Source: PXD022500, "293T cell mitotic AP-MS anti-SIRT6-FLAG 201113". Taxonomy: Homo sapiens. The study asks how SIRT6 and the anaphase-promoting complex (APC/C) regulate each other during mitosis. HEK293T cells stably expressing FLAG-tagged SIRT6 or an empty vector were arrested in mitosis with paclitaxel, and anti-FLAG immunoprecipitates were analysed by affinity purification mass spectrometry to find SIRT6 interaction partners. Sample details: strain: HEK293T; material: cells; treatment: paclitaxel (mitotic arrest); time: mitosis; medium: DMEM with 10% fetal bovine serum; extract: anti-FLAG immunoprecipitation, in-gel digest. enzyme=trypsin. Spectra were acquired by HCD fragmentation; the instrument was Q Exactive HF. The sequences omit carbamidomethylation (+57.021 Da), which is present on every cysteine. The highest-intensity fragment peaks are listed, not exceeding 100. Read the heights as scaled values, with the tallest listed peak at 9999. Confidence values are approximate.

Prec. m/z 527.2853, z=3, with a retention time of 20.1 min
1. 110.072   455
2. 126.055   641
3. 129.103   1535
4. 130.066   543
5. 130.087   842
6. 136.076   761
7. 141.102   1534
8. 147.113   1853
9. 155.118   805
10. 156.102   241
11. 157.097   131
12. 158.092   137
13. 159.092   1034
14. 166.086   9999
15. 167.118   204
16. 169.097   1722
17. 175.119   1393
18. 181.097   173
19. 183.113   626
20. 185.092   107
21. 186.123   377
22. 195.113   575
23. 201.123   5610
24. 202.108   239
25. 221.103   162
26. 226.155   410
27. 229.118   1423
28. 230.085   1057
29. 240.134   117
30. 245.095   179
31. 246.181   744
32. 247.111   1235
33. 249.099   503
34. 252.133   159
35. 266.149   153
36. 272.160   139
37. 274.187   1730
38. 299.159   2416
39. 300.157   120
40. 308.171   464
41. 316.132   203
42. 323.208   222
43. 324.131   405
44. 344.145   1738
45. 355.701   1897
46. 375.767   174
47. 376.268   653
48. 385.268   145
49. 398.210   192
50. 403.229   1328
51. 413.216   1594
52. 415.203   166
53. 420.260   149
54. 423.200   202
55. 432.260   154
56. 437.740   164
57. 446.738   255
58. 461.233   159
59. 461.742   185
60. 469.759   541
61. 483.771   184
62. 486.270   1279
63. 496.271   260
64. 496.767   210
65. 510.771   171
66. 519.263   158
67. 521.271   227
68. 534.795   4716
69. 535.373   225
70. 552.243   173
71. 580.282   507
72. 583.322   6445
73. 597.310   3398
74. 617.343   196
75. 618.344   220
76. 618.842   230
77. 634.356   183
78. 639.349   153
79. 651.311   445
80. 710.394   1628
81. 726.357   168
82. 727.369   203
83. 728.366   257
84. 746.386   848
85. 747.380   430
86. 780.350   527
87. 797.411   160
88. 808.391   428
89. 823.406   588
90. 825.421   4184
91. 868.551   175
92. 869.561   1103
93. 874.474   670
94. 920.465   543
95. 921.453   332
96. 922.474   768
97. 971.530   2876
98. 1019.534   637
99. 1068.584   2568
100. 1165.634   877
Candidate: VM[Oxidation]PAPPPKENAWVK - fairly confident
PTMs: oxidation on M2 | Molecular formula: C73H114N18O19S | Cleavages seen: 11 of 13 | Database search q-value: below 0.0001 | Source protein: Eukaryotic translation initiation factor 4B (EIF4B, P23588) | Precursor neutral mass: 1578.834 Da | Order not fixed by the main ion series: V1-M2, N10-A11
Peak annotations: 583.322 (y10++), 534.795 (y9++), 971.530 (y8), 1068.584 (y9), 147.113 (y1), 129.103 (y1-H2O), 486.270 (y8++), 247.111 (b2), 159.092 (immonium W), 1165.634 (y10), 746.386 (y6), 130.087 (y1-NH3), 246.181 (y2), 874.474 (y7), 183.113 (b2-CH4SO), 728.366 (y6-H2O), 618.842 (y11++), 521.271 (prec-H2O+++), 323.208 (internal PPK), 316.132 (internal M[Oxidation]PA), 617.343 (y5), 726.357 (internal PKENAW), 415.203 (b4), 437.740 (y7++), 432.260 (y3), 266.149 (internal PAP), 420.260 (internal PPPK)